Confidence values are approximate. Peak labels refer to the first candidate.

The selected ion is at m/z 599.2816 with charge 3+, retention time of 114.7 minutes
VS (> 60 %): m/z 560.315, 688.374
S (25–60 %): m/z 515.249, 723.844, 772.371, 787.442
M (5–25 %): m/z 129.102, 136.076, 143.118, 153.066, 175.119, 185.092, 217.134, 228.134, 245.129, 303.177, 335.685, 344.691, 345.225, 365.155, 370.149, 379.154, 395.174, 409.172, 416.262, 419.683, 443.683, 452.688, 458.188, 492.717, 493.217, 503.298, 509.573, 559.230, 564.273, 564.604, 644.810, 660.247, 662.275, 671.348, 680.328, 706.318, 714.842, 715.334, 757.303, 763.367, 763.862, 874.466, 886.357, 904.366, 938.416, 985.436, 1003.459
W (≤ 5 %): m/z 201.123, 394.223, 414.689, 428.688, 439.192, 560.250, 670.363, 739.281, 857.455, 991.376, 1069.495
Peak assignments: {"175.119": "y1 +R", "303.177": "y2 +Q", "416.262": "y3 +I", "503.298": "y4 +S", "560.315": "y5 +G", "688.374": "y6 +Q", "344.691": "y6²⁺", "787.442": "y7 +V", "394.223": "y7²⁺", "874.466": "y8 +S", "245.129": "b2 +FP", "662.275": "b6", "670.363": "y6-H2O", "671.348": "y6-NH3", "335.685": "y6-H2O²⁺", "857.455": "y8-NH3", "723.844": "y13-H2O²⁺", "991.376": "b9-H2O", "217.134": "a2", "185.092": "int PS", "201.123": "int SI", "228.134": "int VQ"}
Best match: FPSASD[Carbamidomethyl]MESVQGSIQR
Match confidence: 40%
Other contenders: [Carbamidomethyl]-FPSASDMESVQGSIQR (15%); FPSASDM[Carbamidomethyl]ESVQGSIQR (10%); FPSASDME[Carbamidomethyl]SVQGSIQR (5%); anything else (30%)
Localization is not certain.
Measured neutral mass: 1794.823 Da

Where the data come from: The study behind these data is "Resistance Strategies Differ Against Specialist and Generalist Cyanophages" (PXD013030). Conditions of this sample: organism: Synechococcus; treatment: uninfected. The proteins underwent trypsin digestion. The fragmentation method was HCD, and the measurements were made on Q Exactive.